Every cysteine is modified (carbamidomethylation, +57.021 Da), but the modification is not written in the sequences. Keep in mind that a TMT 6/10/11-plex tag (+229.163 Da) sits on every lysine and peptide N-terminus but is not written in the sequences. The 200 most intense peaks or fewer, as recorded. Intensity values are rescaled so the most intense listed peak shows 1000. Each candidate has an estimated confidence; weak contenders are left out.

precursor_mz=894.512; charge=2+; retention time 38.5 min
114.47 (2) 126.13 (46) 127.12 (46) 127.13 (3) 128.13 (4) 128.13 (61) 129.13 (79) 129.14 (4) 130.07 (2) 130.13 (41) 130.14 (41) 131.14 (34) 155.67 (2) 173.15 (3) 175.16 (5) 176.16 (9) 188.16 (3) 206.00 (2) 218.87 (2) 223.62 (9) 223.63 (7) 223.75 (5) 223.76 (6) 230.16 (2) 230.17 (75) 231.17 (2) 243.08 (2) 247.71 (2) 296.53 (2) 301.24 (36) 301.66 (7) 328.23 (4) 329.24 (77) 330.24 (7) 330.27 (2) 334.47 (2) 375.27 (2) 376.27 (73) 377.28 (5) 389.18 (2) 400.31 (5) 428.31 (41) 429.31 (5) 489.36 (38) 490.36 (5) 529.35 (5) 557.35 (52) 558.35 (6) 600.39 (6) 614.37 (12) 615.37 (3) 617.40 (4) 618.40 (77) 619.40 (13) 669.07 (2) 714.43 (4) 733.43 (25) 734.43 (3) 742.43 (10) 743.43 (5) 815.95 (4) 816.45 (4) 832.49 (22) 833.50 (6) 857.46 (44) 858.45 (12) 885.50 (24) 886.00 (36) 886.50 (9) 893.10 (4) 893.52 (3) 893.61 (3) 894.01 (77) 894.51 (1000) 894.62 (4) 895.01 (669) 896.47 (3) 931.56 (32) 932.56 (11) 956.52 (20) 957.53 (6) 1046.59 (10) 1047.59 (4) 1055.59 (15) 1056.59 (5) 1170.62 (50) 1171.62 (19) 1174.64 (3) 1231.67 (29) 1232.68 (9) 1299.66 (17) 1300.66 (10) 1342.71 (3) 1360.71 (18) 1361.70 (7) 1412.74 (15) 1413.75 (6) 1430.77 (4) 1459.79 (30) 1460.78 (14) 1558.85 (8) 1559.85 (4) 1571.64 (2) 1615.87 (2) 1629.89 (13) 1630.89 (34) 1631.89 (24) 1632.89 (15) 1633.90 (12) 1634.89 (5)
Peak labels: 376.27 -> y1 +K, 489.36 -> y2 +I, 618.40 -> y3 +E, 733.43 -> y4 +D, 832.49 -> y5 +V, 931.56 -> y6 +V, 1046.59 -> y7 +D, 1174.64 -> y8 +Q, 1231.67 -> y9 +G, 1360.71 -> y10 +E, 1459.79 -> y11 +V, 329.24 -> b1 +V, 428.31 -> b2 +V, 557.35 -> b3 +E, 614.37 -> b4 +G, 742.43 -> b5 +Q, 857.46 -> b6 +D, 956.52 -> b7 +V, 1055.59 -> b8 +V, 1170.62 -> b9 +D, 1299.66 -> b10 +E, 1412.74 -> b11 +I, 600.39 -> y3-H2O, 1342.71 -> y10-H2O, 301.24 -> a1, 400.31 -> a2, 529.35 -> a3, 714.43 -> a5, 885.50 -> parent-H2O++, 886.00 -> parent-NH3++, 894.51 -> parent++, 230.17 -> whole tag, 126.13 -> reporter, 127.12 -> reporter, 127.13 -> reporter, 128.13 -> reporter, 128.13 -> reporter, 129.13 -> reporter, 129.14 -> reporter, 130.13 -> reporter, 130.14 -> reporter, 131.14 -> reporter, 231.17 -> whole tag isotope, 330.24 -> b1 isotope, 377.28 -> y1 isotope, 429.31 -> b2 isotope, 490.36 -> y2 isotope, 558.35 -> b3 isotope, 615.37 -> b4 isotope, 619.40 -> y3 isotope, 734.43 -> y4 isotope, 743.43 -> b5 isotope, 833.50 -> y5 isotope, 858.45 -> b6 isotope, 886.50 -> parent-NH3++ isotope, 895.01 -> parent++ isotope, 932.56 -> y6 isotope, 957.53 -> b7 isotope, 1047.59 -> y7 isotope, 1056.59 -> b8 isotope, 1171.62 -> b9 isotope, 1232.68 -> y9 isotope, 1300.66 -> b10 isotope, 1361.70 -> y10 isotope, 1413.75 -> b11 isotope, 1460.78 -> y11 isotope
Call: VVEGQDVVDEIK - confident, 99%
PTMs: only the fixed ones; Chemical formula: C73[13C]8H136N16[15N]2O26; Theoretical neutral mass: 1787.0082 Da; Share of listed intensity explained: 91%; Bond coverage: 11 of 11; Source protein: Peptidyl-prolyl cis-trans isomerase (DQK91_13700, A0A6P1ZFC3); Taxon: Oceanidesulfovibrio marinus; Precursor neutral mass: 1787.009 Da

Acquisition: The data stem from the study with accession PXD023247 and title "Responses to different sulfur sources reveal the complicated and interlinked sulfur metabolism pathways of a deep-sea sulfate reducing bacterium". The sample was prepared from Oceanidesulfovibrio marinus. The sample: run type: fraction series; strain: CS1; material: cells. The digesting enzyme was trypsin. Fragmentation by HCD; spectra measured on Q Exactive Plus.